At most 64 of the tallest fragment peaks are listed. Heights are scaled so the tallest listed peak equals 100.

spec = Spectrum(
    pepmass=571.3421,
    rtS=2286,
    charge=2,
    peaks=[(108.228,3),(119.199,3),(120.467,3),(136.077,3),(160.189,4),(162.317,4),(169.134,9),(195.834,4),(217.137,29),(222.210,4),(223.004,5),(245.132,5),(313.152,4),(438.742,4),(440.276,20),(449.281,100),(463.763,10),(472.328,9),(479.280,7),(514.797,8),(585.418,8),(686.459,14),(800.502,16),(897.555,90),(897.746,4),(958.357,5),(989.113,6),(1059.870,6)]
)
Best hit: IMPNTLAILR
Conf.: 0.99
Modifications: none; Formula: C51H92N14O13S; Calculated mass: 1140.6689 Da; Cleavages seen: 6 of 9; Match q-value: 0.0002; Protein match: Multidrug resistance protein Stp (stp1, A0A0D8FU50); Residues: 123-132; Stretches of unproven order: A7-R10
Marked peaks: 449.281 y_8++; 897.555 y_8; 217.137 a_2; 440.276 y_8-H2O++; 800.502 y_7; 686.459 y_6; 472.328 y_4; 585.418 y_5; 514.797 y_9++; 245.132 b_2; 313.152 PNT internal

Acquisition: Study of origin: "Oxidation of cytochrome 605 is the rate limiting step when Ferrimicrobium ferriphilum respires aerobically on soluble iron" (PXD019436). This sample is of Ferrimicrobium acidiphilum DSM 19497 origin. The sample: strain: DSM 19497; material: cells. The digesting enzyme was trypsin. The instrument was Orbitrap Fusion, and the fragmentation method was HCD.